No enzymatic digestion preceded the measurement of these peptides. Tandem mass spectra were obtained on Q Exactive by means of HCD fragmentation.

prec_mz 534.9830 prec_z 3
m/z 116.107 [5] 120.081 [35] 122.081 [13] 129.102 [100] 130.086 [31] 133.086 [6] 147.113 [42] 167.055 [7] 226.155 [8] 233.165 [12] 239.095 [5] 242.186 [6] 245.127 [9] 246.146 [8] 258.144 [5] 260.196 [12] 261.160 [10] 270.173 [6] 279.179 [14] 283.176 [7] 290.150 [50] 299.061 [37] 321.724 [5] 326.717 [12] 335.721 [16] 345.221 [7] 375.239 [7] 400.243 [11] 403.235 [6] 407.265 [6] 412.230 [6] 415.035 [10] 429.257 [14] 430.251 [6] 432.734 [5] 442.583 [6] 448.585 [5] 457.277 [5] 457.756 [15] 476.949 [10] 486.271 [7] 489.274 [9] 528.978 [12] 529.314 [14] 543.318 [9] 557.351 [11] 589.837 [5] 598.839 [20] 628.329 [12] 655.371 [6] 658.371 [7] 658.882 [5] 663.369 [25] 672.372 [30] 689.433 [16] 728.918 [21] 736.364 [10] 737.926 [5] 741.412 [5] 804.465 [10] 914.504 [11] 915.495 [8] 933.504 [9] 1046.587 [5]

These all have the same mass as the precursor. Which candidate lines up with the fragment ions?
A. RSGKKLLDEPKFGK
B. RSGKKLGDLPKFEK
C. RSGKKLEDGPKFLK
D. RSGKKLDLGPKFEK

C, sequence RSGKKLEDGPKFLK.

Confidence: near certain
Assignments: 120.08 -> imm. F; 129.10 -> y1-H2O; 130.09 -> y1-NH3; 147.11 -> y1; 226.16 -> internal PK; 233.17 -> internal FL-CO; 242.19 -> y2-H2O; 260.20 -> y2; 261.16 -> internal FL; 270.17 -> b5-H2O++; 279.18 -> b5++; 283.18 -> internal GPK; 326.72 -> b6-H2O++; 335.72 -> b6++; 345.22 -> y6++; 400.24 -> b7++; 407.27 -> y3; 412.23 -> b4-NH3; 429.26 -> b4; 457.76 -> b8++; 486.27 -> b9++; 528.98 -> prec-H2O+++; 529.31 -> prec-H2O+++ 13C; 557.35 -> b5; 589.84 -> b11-H2O++; 598.84 -> b11++; 663.37 -> b12-H2O++; 672.37 -> b12++; 689.43 -> y6; 728.92 -> b13++; 804.47 -> y7; 914.50 -> b8; 915.50 -> y8-H2O; 933.50 -> y8; 1046.59 -> y9